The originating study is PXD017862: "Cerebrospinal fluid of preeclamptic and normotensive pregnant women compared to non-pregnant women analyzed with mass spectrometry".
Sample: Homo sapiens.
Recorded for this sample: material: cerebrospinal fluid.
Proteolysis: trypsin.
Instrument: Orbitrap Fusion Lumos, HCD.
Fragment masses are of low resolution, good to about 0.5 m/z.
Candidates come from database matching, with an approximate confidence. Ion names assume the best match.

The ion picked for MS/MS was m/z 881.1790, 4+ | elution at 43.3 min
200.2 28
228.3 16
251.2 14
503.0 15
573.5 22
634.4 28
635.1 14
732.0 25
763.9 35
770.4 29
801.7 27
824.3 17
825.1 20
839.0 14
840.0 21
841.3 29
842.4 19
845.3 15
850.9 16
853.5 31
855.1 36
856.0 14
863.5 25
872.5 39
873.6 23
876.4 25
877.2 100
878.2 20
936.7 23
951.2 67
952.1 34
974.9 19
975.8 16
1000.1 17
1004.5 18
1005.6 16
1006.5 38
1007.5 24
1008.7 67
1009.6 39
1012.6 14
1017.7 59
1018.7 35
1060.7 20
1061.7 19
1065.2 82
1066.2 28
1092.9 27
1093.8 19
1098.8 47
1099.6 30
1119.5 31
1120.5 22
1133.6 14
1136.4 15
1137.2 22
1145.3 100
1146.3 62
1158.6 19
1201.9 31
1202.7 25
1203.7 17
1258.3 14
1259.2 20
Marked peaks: 200.2 (a2), 228.3 (b2 or y2-H2O), 763.9 (y19^3), 770.4 (y6), 824.3 (y7-NH3), 841.3 (y7), 842.4 (y7 isotope), 936.7 (y23^3), 951.2 (y16^2), 974.9 (y24^3), 1004.5 (y8), 1006.5 (b8), 1007.5 (b8 isotope), 1008.7 (y17^2), 1017.7 (y25^3), 1060.7 (y26^3), 1065.2 (y18^2), 1098.8 (y27^3), 1119.5 (b9), 1120.5 (b9 isotope), 1133.6 (y9), 1145.3 (y19^2), 1201.9 (y20^2), 1258.3 (y21^2), 1259.2 (b21^2)
Putative peptide: NLNEKDYELLC(cam)LDGTRKPVEEYANC(cam)HLAR isolated at M+1 85%
Explained intensity: 47%; Bonds covered: 15 of 28; Taxon: Homo sapiens; Observed mass: 3520.687 Da (M+1 peak); Order not fixed by the main ion series: N1-L2, Y7-E8, G14-E20, N24-R29